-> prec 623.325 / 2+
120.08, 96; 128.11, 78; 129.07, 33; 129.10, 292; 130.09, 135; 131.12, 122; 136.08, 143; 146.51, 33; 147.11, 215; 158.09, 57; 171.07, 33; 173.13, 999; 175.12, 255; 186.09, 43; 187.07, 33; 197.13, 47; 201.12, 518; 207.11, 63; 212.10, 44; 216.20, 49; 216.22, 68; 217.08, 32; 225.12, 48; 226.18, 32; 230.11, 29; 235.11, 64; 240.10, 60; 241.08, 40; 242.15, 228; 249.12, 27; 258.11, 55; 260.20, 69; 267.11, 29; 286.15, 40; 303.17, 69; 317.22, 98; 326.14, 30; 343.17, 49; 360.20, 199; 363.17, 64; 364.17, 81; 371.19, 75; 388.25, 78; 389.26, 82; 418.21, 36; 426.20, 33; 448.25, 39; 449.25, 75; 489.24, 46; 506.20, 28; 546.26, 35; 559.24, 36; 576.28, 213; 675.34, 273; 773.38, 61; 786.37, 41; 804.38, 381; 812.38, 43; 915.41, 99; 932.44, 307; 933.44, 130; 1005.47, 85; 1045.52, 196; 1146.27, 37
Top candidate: TVIQEVSEGQR
Posterior probability: 99%
Modifications: none; Molecular formula: C51H88N16O20; Calculated mass: 1244.6361 Da; Intensity explained: 60%; Bond coverage: 9 of 10; Source protein: Ribonuclease D (rnd, B4EVV4); Location: 312-322; Organism: Proteus mirabilis
Fragment annotation:
120.08, 96 <n/a>; 128.11, 78 <n/a>; 129.07, 33 <n/a>; 129.10, 292 <n/a>; 130.09, 135 <n/a>; 131.12, 122 <n/a>; 136.08, 143 <n/a>; 146.51, 33 <n/a>; 147.11, 215 <n/a>; 158.09, 57 <y(1)-NH3>; 171.07, 33 <n/a>; 173.13, 999 <a(2)>; 175.12, 255 <y(1)>; 186.09, 43 <internal GQ>; 187.07, 33 <internal EG>; 197.13, 47 <n/a>; 201.12, 518 <b(2)>; 207.11, 63 <n/a>; 212.10, 44 <n/a>; 216.20, 49 <n/a>; 216.22, 68 <n/a>; 217.08, 32 <internal SE>; 225.12, 48 <n/a>; 226.18, 32 <n/a>; 230.11, 29 <internal QE-CO>; 235.11, 64 <n/a>; 240.10, 60 <internal QE-H2O>; 241.08, 40 <n/a>; 242.15, 228 <internal IQ>; 249.12, 27 <n/a>; 258.11, 55 <internal QE>; 260.20, 69 <n/a>; 267.11, 29 <n/a>; 286.15, 40 <y(2)-NH3>; 303.17, 69 <y(2)>; 317.22, 98 <n/a>; 326.14, 30 <n/a>; 343.17, 49 <y(3)-NH3>; 360.20, 199 <y(3)>; 363.17, 64 <n/a>; 364.17, 81 <n/a>; 371.19, 75 <internal IQE>; 388.25, 78 <n/a>; 389.26, 82 <n/a>; 418.21, 36 <n/a>; 426.20, 33 <n/a>; 448.25, 39 <n/a>; 449.25, 75 <n/a>; 489.24, 46 <y(4)>; 506.20, 28 <n/a>; 546.26, 35 <n/a>; 559.24, 36 <n/a>; 576.28, 213 <y(5)>; 675.34, 273 <y(6)>; 773.38, 61 <n/a>; 786.37, 41 <y(7)-H2O>; 804.38, 381 <y(7)>; 812.38, 43 <n/a>; 915.41, 99 <y(8)-NH3>; 932.44, 307 <y(8)>; 933.44, 130 <n/a>; 1005.47, 85 <n/a>; 1045.52, 196 <y(9)>; 1146.27, 37 <n/a>

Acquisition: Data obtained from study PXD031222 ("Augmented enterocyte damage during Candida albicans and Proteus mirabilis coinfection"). The study covers Candida albicans and Proteus mirabilis HI4320. The proteins underwent trypsin digestion. Acquisition was done on Q Exactive HF.